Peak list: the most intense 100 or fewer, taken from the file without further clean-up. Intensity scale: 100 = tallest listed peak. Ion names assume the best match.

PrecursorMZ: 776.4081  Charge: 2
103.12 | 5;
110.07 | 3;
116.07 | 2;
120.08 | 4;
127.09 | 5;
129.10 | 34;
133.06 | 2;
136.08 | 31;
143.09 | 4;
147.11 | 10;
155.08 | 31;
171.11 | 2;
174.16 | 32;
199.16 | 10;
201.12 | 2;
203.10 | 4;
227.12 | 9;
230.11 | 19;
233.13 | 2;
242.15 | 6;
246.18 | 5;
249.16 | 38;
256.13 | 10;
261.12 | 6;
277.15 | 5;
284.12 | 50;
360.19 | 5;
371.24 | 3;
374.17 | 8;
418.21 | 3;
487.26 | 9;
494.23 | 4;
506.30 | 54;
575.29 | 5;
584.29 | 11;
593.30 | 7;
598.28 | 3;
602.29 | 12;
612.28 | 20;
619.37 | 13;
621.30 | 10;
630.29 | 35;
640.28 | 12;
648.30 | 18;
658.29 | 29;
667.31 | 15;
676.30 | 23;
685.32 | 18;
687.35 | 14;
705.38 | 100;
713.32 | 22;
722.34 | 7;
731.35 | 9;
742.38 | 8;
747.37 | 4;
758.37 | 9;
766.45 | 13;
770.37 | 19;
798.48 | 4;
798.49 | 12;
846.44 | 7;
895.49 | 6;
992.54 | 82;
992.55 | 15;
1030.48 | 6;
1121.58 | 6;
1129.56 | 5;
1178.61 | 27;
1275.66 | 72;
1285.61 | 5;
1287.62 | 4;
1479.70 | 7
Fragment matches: [(147.11, "y(1) +K"), (246.18, "y(2) +V"), (506.30, "y(4) +PY"), (619.37, "y(5) +L"), (766.45, "y(6) +F"), (895.49, "y(7) +E"), (992.54, "y(8) +P"), (1121.58, "y(9) +E"), (1178.61, "y(10) +G"), (1275.66, "y(11) +P"), (277.15, "b(2) +YI"), (129.10, "y(1)-H2O"), (249.16, "a(2)"), (284.12, "int PGE"), (360.19, "int PYV"), (374.17, "int PEF"), (487.26, "int PEFL"), (747.37, "int PEFLPY"), (120.08, "Imm-F"), (136.08, "Imm-Y")]
Leading candidate: YIPGEPEFLPYVK
Probability: 99%
Lower-ranked matches: none
Formula: C77H110N14O20
Explained intensity: 43%
Bonds covered: 10 of 12

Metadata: The protease used was trypsin.